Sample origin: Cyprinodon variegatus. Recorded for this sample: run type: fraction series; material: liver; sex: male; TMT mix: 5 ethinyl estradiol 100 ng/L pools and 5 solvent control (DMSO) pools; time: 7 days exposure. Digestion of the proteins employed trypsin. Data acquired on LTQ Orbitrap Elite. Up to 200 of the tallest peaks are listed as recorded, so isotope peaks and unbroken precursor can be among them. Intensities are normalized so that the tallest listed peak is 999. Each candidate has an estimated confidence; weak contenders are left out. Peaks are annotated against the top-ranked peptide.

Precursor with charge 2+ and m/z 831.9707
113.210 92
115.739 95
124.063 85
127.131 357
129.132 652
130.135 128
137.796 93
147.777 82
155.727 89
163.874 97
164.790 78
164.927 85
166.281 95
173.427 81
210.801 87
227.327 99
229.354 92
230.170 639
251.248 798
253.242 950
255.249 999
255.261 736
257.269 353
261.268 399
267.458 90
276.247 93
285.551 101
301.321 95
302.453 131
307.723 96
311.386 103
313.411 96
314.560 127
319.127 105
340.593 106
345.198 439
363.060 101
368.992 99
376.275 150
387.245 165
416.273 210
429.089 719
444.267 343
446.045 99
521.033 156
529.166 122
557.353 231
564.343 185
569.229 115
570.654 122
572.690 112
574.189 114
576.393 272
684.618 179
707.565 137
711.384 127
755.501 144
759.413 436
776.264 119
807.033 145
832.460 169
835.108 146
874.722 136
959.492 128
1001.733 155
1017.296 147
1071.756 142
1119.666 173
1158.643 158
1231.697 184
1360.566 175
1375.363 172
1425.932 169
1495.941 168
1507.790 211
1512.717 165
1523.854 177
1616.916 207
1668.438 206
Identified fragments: y1 = 376.275; y3 = 576.393; b1 = 345.198; b2 = 444.267; b3 = 557.353; b5 = 759.413; b7 = 959.492; a2 = 416.273; cleaved tag = 230.170; reporter ion = 127.131; reporter ion = 129.132; reporter ion = 130.135
Candidate: (+229.16)-DVLSDAEQSLK(+229.16)
Confidence in the match: very likely
Formula: C66[13C]8H125N15[15N]2O25; Explained intensity: 24%; Bonds covered: 7 of 10; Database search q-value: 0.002; Protein: Cytochrome c oxidase subunit 4 (A0A3Q2GGP2); Protein positions: 63-73; Taxon: Cyprinodon variegatus; Observed mass: 1661.927 Da; Residues the ladder does not order: S4-D5, A6-E7, S9-L10